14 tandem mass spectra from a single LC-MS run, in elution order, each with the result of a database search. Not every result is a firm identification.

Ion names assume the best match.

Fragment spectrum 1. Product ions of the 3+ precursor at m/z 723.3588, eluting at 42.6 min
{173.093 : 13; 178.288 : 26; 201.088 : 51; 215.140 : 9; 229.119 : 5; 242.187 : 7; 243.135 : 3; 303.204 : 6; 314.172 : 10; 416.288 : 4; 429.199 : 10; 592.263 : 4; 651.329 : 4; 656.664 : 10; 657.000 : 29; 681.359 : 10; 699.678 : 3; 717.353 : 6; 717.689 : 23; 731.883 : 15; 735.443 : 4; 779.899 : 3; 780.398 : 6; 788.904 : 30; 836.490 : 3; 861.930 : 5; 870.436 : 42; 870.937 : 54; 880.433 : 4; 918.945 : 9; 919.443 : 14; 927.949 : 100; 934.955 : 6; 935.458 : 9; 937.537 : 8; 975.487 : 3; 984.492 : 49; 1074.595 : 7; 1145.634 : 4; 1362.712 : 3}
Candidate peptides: unassigned

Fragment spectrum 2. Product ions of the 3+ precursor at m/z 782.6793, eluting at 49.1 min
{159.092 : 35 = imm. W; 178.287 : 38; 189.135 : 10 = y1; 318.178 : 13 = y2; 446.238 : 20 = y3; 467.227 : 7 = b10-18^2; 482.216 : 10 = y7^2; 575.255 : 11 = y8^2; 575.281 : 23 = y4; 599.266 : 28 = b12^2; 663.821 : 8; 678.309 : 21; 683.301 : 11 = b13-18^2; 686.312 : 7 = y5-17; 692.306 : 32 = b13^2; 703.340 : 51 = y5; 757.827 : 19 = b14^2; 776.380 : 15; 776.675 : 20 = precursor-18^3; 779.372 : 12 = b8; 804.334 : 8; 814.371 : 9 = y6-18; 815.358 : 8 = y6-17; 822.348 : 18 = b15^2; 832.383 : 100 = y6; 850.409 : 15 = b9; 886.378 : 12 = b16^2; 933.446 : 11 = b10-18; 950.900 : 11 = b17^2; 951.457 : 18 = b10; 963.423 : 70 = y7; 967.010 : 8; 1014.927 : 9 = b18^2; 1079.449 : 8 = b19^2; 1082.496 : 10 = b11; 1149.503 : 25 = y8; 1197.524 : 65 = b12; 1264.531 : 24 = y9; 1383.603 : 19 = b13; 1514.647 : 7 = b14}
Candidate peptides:
  IGEVHDGAATMDWMEQEQER[Methyl], probability 0.50
  IGEVHDGAATMDWMEQEQE[Methyl]R, probability 0.40

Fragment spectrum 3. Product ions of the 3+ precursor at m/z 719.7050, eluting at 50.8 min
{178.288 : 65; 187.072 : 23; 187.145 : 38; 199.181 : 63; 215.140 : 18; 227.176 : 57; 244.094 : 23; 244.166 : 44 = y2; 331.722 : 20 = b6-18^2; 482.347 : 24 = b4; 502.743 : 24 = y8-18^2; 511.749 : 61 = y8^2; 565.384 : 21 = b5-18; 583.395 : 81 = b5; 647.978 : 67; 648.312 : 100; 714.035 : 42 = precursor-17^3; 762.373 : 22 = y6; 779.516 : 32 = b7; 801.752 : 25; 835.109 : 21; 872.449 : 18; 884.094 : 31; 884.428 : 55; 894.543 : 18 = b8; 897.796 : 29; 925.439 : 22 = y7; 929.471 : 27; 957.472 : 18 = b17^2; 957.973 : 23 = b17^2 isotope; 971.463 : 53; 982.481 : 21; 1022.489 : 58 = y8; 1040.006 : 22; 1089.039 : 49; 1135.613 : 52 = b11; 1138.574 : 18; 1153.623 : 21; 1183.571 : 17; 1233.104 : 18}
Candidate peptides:
  RLVITPVDGSD[Dehydrated]PYEEM[Oxidation]IPK, probability 0.20
  RLVITPVDGS[Dehydrated]DPYEEM[Oxidation]IPK, probability 0.20

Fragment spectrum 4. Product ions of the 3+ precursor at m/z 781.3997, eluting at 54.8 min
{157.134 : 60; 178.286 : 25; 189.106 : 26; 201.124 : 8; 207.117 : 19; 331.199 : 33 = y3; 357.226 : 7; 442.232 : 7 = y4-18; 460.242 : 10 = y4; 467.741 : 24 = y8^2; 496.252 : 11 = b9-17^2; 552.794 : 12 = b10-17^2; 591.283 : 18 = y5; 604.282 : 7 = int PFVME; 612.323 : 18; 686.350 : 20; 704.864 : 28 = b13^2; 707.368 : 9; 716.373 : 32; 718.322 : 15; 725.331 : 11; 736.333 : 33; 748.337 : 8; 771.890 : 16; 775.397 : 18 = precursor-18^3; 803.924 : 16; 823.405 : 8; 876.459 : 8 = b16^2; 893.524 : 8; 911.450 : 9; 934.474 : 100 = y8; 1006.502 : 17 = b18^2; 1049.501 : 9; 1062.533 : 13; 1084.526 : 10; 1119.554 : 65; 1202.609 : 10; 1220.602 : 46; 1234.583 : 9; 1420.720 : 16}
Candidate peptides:
  MKKFTGEVSLTGQ[Deamidated]PFVMEPSK, probability 0.40
  MKKFTGEVSLTGQPFVMEPSK isolated at M+1, probability 0.20

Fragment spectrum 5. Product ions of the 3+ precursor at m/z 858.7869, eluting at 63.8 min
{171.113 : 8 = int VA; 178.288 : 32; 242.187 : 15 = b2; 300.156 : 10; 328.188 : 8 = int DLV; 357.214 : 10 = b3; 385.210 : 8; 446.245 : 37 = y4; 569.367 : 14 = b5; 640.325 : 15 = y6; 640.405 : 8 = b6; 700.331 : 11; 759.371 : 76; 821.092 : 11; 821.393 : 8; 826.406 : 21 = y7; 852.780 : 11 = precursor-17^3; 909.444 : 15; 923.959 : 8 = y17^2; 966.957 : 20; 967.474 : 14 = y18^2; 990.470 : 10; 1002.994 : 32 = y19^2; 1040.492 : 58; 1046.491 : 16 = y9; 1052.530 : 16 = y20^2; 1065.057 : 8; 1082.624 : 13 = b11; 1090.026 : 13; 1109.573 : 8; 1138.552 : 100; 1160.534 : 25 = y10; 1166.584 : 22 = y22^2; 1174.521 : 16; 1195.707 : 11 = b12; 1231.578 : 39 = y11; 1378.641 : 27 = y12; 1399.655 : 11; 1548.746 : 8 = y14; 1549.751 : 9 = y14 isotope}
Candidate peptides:
  IKDLVASGQLGIFANGYWGHPAMK isolated at M+1, probability 0.99

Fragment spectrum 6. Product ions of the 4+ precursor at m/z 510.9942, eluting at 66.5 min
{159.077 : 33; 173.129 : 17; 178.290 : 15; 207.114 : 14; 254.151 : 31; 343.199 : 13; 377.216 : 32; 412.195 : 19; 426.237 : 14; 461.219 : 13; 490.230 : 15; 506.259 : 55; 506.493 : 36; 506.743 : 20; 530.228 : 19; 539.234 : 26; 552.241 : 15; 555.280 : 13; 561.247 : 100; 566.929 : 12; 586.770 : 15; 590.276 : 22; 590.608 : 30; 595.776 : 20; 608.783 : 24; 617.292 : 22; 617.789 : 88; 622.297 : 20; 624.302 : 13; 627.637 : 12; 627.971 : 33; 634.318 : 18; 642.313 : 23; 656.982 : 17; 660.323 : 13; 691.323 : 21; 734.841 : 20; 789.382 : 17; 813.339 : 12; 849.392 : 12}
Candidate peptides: no peptide assigned

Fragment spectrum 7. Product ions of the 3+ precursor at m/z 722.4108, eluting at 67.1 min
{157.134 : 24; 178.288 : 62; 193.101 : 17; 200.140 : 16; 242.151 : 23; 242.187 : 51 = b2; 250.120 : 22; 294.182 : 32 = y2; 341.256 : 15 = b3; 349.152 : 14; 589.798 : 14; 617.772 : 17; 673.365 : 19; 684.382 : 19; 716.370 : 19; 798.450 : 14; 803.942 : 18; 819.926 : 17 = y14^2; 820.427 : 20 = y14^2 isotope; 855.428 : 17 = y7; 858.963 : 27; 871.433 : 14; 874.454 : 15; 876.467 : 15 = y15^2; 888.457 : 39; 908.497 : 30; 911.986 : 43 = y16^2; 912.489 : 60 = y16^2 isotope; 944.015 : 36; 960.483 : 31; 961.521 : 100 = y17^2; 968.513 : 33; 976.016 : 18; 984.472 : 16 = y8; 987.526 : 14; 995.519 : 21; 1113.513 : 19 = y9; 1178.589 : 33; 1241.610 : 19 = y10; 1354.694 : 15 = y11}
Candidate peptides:
  LKVAIANVLKEEGFIEDFK isolated at M+2, probability 0.99

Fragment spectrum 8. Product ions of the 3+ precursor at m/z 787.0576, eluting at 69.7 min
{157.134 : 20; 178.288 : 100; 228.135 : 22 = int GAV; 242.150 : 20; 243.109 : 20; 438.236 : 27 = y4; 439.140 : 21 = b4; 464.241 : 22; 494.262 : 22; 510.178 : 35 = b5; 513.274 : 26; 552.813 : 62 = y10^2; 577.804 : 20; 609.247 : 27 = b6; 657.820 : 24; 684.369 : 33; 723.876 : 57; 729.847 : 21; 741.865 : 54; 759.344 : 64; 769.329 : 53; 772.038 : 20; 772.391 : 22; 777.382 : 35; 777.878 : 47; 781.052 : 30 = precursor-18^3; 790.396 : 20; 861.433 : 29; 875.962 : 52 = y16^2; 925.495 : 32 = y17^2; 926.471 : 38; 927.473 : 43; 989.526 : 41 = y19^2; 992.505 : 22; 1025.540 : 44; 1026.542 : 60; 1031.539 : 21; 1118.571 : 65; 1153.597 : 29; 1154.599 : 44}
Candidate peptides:
  C[Pyro-carbamidomethyl]THGAVFDVAVDIRPNSVSFGK, probability 0.40

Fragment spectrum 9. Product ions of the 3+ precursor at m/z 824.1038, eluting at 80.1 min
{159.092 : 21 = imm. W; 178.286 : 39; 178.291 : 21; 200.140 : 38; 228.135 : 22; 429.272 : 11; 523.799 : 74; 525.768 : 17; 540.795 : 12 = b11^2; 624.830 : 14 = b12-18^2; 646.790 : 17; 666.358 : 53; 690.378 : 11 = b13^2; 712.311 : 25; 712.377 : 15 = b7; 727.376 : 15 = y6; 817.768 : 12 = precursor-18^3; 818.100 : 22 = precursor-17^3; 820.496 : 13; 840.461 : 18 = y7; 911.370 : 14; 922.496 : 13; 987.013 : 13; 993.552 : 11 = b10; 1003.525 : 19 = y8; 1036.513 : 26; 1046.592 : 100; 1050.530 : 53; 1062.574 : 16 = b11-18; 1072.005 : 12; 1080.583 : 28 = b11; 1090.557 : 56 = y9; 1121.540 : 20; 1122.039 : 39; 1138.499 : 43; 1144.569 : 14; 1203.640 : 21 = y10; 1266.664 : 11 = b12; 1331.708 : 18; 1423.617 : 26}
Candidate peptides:
  RTPQAASPLASWLSYLENLHSK isolated at M+1, probability 0.90

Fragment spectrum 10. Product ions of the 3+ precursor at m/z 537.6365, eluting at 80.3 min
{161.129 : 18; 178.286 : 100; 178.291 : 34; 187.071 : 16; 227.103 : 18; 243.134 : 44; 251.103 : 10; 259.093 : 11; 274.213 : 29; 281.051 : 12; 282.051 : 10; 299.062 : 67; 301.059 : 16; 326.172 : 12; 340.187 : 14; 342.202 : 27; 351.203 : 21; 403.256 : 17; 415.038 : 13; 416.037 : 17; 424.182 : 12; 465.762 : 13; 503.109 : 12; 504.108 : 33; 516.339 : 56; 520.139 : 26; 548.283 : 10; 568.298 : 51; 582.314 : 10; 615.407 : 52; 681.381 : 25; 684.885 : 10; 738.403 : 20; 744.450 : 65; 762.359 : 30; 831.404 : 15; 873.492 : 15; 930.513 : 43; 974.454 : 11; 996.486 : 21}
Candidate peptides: not identified

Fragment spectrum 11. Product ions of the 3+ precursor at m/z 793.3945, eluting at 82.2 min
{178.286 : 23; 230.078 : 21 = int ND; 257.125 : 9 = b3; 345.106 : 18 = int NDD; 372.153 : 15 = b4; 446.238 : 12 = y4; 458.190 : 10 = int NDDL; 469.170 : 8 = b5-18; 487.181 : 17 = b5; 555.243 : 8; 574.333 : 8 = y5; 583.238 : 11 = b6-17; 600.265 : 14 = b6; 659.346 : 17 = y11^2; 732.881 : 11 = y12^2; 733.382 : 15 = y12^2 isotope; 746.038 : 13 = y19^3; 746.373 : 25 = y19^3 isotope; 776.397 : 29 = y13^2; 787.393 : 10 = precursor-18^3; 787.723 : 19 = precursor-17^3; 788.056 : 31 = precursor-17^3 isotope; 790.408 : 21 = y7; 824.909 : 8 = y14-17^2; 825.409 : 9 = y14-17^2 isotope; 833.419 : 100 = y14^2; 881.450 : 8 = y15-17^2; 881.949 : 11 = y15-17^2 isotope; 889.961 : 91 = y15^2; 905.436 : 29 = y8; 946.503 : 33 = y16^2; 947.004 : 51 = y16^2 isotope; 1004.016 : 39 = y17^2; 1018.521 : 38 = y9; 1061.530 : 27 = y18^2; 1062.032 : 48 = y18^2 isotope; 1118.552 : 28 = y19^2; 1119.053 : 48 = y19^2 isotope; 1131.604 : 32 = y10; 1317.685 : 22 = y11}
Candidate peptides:
  AANDDLLNSFWLLDSEKGE[Methyl]AR, probability 0.80

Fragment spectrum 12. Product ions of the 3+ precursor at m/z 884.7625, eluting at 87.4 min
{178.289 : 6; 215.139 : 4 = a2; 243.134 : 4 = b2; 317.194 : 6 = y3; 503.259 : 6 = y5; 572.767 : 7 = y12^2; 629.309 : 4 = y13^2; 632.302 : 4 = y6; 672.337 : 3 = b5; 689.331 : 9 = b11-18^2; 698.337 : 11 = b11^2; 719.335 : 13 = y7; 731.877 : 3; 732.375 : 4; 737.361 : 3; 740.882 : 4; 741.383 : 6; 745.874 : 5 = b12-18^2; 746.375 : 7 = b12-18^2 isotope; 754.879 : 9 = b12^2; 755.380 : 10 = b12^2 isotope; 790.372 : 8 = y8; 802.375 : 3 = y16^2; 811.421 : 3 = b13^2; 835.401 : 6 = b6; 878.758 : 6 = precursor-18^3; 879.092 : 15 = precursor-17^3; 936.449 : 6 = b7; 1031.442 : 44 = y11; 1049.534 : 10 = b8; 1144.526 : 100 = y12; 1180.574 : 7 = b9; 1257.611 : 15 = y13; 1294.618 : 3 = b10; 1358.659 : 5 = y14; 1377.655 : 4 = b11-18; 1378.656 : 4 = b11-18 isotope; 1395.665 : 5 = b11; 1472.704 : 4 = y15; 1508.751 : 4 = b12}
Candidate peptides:
  IEKDWYTLMNTIIN[Ammonia-loss]GSASEADAAR, probability 0.70

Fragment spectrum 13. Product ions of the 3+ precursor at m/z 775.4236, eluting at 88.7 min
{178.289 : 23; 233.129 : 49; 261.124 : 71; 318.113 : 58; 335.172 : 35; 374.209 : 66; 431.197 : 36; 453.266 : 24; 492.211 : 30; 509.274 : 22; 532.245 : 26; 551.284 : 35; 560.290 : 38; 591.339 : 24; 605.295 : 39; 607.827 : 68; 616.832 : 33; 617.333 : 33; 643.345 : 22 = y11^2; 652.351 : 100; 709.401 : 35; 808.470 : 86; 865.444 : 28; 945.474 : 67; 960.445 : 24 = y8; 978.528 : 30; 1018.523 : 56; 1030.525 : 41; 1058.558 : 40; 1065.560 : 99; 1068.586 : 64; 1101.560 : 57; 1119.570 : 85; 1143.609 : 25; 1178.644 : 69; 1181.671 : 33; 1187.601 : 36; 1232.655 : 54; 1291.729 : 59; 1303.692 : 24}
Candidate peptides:
  M[Oxidation]VQIPQNPLILVDGSSYLYR isolated at M+2, probability 0.25
  STEIKTQVVVLGAGPAGYSAAFR isolated at M+2, probability 0.05

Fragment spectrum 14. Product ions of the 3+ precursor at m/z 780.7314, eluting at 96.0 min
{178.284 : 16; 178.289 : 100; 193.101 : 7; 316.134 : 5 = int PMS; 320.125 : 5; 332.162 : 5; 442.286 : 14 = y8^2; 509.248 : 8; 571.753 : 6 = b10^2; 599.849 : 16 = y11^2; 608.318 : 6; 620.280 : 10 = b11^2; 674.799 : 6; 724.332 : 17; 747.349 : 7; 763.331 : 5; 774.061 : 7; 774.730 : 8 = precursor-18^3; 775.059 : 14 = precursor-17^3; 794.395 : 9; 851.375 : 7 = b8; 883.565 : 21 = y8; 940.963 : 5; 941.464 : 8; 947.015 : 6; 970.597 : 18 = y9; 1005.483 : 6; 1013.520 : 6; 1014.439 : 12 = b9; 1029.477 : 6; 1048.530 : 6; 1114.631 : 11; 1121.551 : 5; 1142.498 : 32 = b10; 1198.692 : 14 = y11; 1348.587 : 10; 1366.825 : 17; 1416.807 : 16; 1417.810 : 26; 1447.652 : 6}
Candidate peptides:
  GN[Ammonia-loss]DMISHLYQPMSPSVLNLIK, probability 0.35

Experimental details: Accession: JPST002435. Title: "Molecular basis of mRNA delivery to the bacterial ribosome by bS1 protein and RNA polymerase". The sample material stems from Escherichia coli. The sample: fraction: peptide SEC fraction 8. Protein digestion was performed with trypsin. Spectra were acquired by HCD fragmentation; the instrument was Orbitrap Fusion Lumos.